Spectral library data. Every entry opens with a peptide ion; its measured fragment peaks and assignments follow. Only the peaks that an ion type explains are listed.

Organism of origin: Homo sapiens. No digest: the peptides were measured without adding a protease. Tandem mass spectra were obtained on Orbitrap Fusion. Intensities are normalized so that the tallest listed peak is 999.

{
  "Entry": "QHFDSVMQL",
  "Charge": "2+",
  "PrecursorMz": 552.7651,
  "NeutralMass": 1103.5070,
  "mzs": [696.310,714.320,242.150,249.098,511.193,243.134,597.242,615.252,598.226,248.114,686.325,260.107,510.210,132.102,266.125,845.361,396.167,413.193,827.350,374.175,528.220,260.161,400.162,110.071,285.135,817.366,395.183,120.081,187.108,332.124,487.194,350.135,299.124],
  "intensities": [999,885,703,490,480,463,326,318,304,251,240,232,226,210,203,198,187,167,160,140,102,99,99,95,75,60,55,55,43,43,40,37,35],
  "ion": ["b6-H2O","b6","y2-H2O","b2-NH3","b4-NH3","y2-NH3","b5-H2O","b5","b5-NH3","b2-H2O","a6","MQ internal","b4-H2O","y1","b2","b7","b3-NH3","b3","b7-H2O","y3-NH3","b4","y2","HFD internal","imm(H)","HF internal","a7","b3-H2O","imm(F)","SV internal","FDS-H2O internal","HFDS internal","FDS internal","b5-H2O^2"]
}
Probability correct: 99%

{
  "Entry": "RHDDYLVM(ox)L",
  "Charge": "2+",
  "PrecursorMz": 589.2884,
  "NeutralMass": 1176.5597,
  "mzs": [800.370,871.443,687.286,899.439,772.375,524.222,215.139,279.138,409.195,659.291,344.147,507.196,136.076,314.208,261.127,783.344,262.615,110.072],
  "intensities": [999,558,556,539,439,423,265,253,79,64,64,61,53,51,41,38,28,28],
  "ion": ["b6","a7","b5","b7","a6","b4","y2-CH4SO","y2","b3","a5","b5^2","b4-NH3","imm(Y)","y3-CH4SO","y2-H2O","b6-NH3","b4^2","imm(H)"]
}
Probability correct: 99%